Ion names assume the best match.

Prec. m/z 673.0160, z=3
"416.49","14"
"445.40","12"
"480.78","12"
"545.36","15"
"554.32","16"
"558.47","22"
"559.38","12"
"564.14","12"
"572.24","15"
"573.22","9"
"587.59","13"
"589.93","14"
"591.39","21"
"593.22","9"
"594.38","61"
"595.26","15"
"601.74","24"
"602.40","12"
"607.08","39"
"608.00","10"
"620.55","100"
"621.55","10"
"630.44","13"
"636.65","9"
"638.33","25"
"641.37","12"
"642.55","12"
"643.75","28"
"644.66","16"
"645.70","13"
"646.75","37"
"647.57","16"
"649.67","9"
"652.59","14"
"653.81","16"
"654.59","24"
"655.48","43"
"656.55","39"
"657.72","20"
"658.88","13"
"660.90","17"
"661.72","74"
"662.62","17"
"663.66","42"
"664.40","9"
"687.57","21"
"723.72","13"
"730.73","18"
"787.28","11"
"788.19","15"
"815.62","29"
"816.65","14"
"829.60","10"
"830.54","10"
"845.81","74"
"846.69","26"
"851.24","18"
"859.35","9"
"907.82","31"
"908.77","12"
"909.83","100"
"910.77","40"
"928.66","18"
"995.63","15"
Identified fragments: no assignments
Rank 1: no peptide assigned
Neutral mass: 2016.026 Da

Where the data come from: Taxonomy: Homo sapiens. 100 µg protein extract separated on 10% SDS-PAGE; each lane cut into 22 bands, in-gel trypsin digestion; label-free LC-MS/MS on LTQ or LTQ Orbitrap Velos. Sample details: material: carotid atherosclerotic plaque tissue; clinical group: carotid atherosclerosis; method: SDS-PAGE in-gel tryptic digest, label-free LC-MS/MS; fraction: gel band 14. Digestion was done with trypsin. Tandem mass spectra were obtained by CID. The fragment scans are low resolution (about ±0.5 m/z).